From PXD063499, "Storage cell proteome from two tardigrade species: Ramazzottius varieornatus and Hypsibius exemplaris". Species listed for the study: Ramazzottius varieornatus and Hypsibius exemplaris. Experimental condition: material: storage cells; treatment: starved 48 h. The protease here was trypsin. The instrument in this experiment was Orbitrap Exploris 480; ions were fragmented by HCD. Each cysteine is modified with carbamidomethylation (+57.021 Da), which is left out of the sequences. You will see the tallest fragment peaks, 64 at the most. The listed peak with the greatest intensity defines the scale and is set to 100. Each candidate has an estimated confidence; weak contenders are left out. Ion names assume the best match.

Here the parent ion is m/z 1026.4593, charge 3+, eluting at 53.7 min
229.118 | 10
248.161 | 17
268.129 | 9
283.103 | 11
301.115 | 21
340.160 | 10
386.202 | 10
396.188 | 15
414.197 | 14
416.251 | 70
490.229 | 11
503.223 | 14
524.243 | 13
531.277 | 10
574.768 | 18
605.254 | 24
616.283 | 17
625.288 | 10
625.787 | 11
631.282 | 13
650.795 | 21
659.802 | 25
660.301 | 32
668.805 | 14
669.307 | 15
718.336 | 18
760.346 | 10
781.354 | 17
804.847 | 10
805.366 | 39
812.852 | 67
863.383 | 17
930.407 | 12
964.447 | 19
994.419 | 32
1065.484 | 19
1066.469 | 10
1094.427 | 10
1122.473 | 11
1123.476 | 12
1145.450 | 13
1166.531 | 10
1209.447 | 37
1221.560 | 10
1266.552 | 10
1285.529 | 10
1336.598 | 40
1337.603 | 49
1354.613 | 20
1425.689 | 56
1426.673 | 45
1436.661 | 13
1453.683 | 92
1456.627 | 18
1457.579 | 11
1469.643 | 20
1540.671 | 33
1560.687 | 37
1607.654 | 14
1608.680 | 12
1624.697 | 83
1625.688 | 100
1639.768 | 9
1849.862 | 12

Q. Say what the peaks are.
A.
mz,ion
229.118,b(2)
248.161,y(2)
340.160,int. PAGN
416.251,y(4)
503.223,int. PAGNY
524.243,b(9)-H2O++
531.277,y(5)
574.768,b(10)-H2O++
625.288,b(11)-H2O++
625.787,b(11)-NH3++
631.282,int. PAGNYQ
668.805,b(12)-H2O++
669.307,b(12)-H2O++ isotope
718.336,b(13)-H2O++
760.346,y(7)
812.852,y(15)++
863.383,b(7)
964.447,b(8)
994.419,y(9)
1065.484,b(9)
1122.473,y(10)
1123.476,y(10) isotope
1166.531,b(10)
1285.529,y(11)
1336.598,b(12)-H2O
1337.603,b(12)-H2O isotope
1354.613,b(12)
1425.689,a(13)
1436.661,b(13)-NH3
1453.683,b(13)
1560.687,y(15)-CH4SO
1607.654,y(15)-NH3
1624.697,y(15)
1625.688,y(15) isotope

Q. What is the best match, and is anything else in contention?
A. VEEDRYATTTTSVPAGNYQSM(ox)NDDPATK 0.99

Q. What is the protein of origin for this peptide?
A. Cytochrome b561 domain-containing protein (RvY_00408-1, A0A1D1UIZ0, Ramazzottius varieornatus), residues 299 to 326.